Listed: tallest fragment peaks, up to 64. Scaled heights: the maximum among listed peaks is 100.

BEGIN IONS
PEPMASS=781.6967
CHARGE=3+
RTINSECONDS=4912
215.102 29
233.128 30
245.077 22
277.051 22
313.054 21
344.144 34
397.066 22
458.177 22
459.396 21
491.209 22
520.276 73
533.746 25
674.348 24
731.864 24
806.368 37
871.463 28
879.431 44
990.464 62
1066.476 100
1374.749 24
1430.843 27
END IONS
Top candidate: RLTC[+57.0215]TATGEWTPYDLSC[+57.0215]SPK, probability 0.60
Observed mass: 2342.068 Da
Ion assignments:
1066.476  y9
990.464  b9
806.368  y7
533.746  y9++

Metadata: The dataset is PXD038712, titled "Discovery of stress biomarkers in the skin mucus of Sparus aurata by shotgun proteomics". The analysed material came from Sparus aurata. The sample: material: skin mucus; treatment: hypoxia. The protein sample was treated with trypsin for digestion. Which instrument? Q Exactive.